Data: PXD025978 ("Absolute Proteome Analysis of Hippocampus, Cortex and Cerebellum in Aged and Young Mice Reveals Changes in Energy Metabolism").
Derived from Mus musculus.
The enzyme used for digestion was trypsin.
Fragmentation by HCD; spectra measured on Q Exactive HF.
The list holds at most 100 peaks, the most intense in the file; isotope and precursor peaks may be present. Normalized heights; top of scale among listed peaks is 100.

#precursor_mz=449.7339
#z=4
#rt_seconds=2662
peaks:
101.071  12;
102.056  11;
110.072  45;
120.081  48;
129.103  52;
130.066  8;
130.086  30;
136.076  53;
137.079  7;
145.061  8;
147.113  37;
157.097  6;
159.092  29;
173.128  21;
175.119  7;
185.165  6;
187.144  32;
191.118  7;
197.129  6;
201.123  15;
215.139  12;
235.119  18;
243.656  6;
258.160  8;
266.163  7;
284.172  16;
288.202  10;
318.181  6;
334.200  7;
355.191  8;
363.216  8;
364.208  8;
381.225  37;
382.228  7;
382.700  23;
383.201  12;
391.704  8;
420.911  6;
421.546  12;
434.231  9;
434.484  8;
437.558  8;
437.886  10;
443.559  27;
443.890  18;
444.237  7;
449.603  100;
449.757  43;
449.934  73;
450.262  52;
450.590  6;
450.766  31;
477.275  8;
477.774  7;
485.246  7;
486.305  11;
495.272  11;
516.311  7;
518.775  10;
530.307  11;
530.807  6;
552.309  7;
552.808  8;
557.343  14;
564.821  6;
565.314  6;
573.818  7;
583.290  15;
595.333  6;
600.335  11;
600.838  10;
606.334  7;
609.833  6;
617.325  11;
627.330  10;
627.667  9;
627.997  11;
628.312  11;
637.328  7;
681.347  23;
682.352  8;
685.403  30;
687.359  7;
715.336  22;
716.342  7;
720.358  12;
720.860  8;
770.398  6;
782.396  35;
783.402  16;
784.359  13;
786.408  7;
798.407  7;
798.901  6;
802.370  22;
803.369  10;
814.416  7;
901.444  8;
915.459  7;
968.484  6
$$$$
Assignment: LSGVERAN(deam)SVTWNPHK [strong]
Mods: deamidation on N8 | Calculated mass: 1794.9013 Da | Matched intensity: 32% | Protein match: Glutamate decarboxylase 2 (Gad2, P48320) | Location: 381-396 | Neutral mass: 1794.906 Da
Annotation: 147.113 y1, 284.172 y2, 381.225 y3, 191.118 y3²⁺, 495.272 y4, 681.347 y5, 782.396 y6, 391.704 y6²⁺, 437.558 y11³⁺, 720.358 y12²⁺, 798.407 y14²⁺, 201.123 b2, 915.459 b9, 129.103 y1-H2O, 130.086 y1-NH3, 266.163 y2-H2O, 363.216 y3-H2O, 382.700 y6-H2O²⁺, 173.128 a2, 102.056 imm. E, 110.072 imm. H, 159.092 imm. W, 382.228 y3 13C, 383.201 y6-H2O²⁺ 13C, 682.352 y5 13C, 720.860 y12²⁺ 13C, 783.402 y6 13C, 798.901 y14²⁺ 13C